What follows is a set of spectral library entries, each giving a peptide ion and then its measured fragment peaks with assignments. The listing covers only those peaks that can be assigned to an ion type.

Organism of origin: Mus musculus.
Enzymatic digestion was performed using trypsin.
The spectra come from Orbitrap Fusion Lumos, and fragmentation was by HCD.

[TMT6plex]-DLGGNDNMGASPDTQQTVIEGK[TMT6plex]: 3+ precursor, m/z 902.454
mz:185.092, rel_int:12, annotation:int. SP
mz:212.103, rel_int:12, annotation:int. TQ-18
mz:213.087, rel_int:28, annotation:int. PD
mz:230.113, rel_int:20, annotation:int. TQ
mz:230.170, rel_int:64, annotation:whole tag
mz:296.123, rel_int:15, annotation:int. PDT-18
mz:313.150, rel_int:9, annotation:int. GASP
mz:314.134, rel_int:23, annotation:int. PDT
mz:345.197, rel_int:43, annotation:b1
mz:376.275, rel_int:26, annotation:y1
mz:430.286, rel_int:11, annotation:a2
mz:433.297, rel_int:100, annotation:y2
mz:442.193, rel_int:15, annotation:int. PDTQ
mz:458.281, rel_int:28, annotation:b2
mz:515.302, rel_int:23, annotation:b3
mz:544.329, rel_int:19, annotation:y3-18
mz:562.339, rel_int:76, annotation:y3
mz:572.323, rel_int:24, annotation:b4
mz:658.371, rel_int:10, annotation:a5
mz:675.422, rel_int:67, annotation:y4
mz:686.365, rel_int:20, annotation:b5
mz:774.490, rel_int:26, annotation:y5
mz:801.394, rel_int:54, annotation:b6
mz:875.540, rel_int:35, annotation:y6
mz:915.436, rel_int:73, annotation:b7
mz:1018.483, rel_int:11, annotation:a8
mz:1019.485, rel_int:13, annotation:a8+i
mz:1046.479, rel_int:22, annotation:b8
mz:1103.498, rel_int:32, annotation:b9
mz:1146.538, rel_int:14, annotation:a10
mz:1147.541, rel_int:17, annotation:a10+i
mz:1174.531, rel_int:23, annotation:b10
mz:1243.560, rel_int:9, annotation:b11-18
mz:1244.551, rel_int:13, annotation:b11-17
mz:1261.556, rel_int:18, annotation:b11
Posterior probability: 0.99

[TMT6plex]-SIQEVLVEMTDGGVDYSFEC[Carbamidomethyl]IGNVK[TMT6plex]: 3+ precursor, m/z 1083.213
mz:136.076, rel_int:9, annotation:Y immonium
mz:213.159, rel_int:7, annotation:int. VL
mz:230.170, rel_int:48, annotation:whole tag
mz:233.095, rel_int:7, annotation:int. MT
mz:317.201, rel_int:10, annotation:b1
mz:376.275, rel_int:62, annotation:y1
mz:402.290, rel_int:8, annotation:a2
mz:430.285, rel_int:11, annotation:b2
mz:475.344, rel_int:20, annotation:y2
mz:558.346, rel_int:25, annotation:b3
mz:589.388, rel_int:15, annotation:y3
mz:646.407, rel_int:41, annotation:y4
mz:659.392, rel_int:20, annotation:a4
mz:687.387, rel_int:90, annotation:b4
mz:758.460, rel_int:9, annotation:a5
mz:759.496, rel_int:9, annotation:y5
mz:786.455, rel_int:100, annotation:b5
mz:871.543, rel_int:7, annotation:a6
mz:899.539, rel_int:73, annotation:b6
mz:919.519, rel_int:7, annotation:y6
mz:998.605, rel_int:36, annotation:b7
mz:1127.648, rel_int:23, annotation:b8
mz:1128.651, rel_int:24, annotation:b8+i
Posterior probability: 0.99

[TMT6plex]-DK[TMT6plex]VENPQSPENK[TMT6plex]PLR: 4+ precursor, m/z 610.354
mz:175.119, rel_int:30, annotation:y1
mz:226.118, rel_int:14, annotation:int. PQ
mz:230.170, rel_int:67, annotation:whole tag
mz:345.197, rel_int:22, annotation:b1
mz:351.731, rel_int:15, annotation:b2(2+)
mz:368.229, rel_int:14, annotation:y3-17
mz:385.256, rel_int:22, annotation:y3
mz:401.265, rel_int:14, annotation:b3(2+)
mz:428.782, rel_int:19, annotation:y5(2+)
mz:465.786, rel_int:50, annotation:b4(2+)
mz:514.294, rel_int:10, annotation:b5-17(2+)
mz:522.808, rel_int:100, annotation:b5(2+)
mz:541.829, rel_int:21, annotation:y7(2+)
mz:571.334, rel_int:13, annotation:b6(2+)
mz:585.346, rel_int:21, annotation:y8(2+)
mz:606.100, rel_int:26, annotation:prec-17(4+)
mz:606.349, rel_int:29, annotation:prec-17(4+)+i
mz:635.363, rel_int:28, annotation:b7(2+)
mz:670.372, rel_int:10, annotation:b8-17(2+)
mz:678.879, rel_int:19, annotation:b8(2+)
mz:685.387, rel_int:13, annotation:b12(3+)
mz:697.900, rel_int:42, annotation:y10(2+)
mz:698.402, rel_int:44, annotation:int. PENK[TMT6plex]
mz:1044.609, rel_int:19, annotation:b5
mz:1065.621, rel_int:14, annotation:y7-17
mz:1082.651, rel_int:34, annotation:y7
mz:1169.684, rel_int:20, annotation:y8
mz:1394.793, rel_int:12, annotation:y10
Posterior probability: 0.99

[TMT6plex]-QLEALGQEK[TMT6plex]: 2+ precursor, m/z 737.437
mz:230.170, rel_int:100, annotation:whole tag
mz:314.171, rel_int:5, annotation:int. LEA
mz:330.234, rel_int:35, annotation:a1
mz:358.229, rel_int:87, annotation:b1
mz:376.276, rel_int:41, annotation:y1
mz:443.318, rel_int:12, annotation:a2
mz:471.313, rel_int:35, annotation:b2
mz:505.318, rel_int:24, annotation:y2
mz:572.360, rel_int:15, annotation:a3
mz:600.355, rel_int:80, annotation:b3
mz:616.349, rel_int:5, annotation:y3-17
mz:633.377, rel_int:13, annotation:y3
mz:643.397, rel_int:10, annotation:a4
mz:671.392, rel_int:72, annotation:b4
mz:690.398, rel_int:64, annotation:y4
mz:728.432, rel_int:8, annotation:prec-18(2+)
mz:728.924, rel_int:16, annotation:prec-17(2+)
mz:756.482, rel_int:9, annotation:a5
mz:784.476, rel_int:37, annotation:b5
mz:803.482, rel_int:34, annotation:y5
mz:841.498, rel_int:20, annotation:b6
mz:874.519, rel_int:37, annotation:y6
mz:941.561, rel_int:6, annotation:a7
mz:969.557, rel_int:19, annotation:b7
mz:985.551, rel_int:6, annotation:y7-18
mz:1003.562, rel_int:27, annotation:y7
mz:1098.597, rel_int:16, annotation:b8
mz:1116.648, rel_int:33, annotation:y8
Posterior probability: 0.99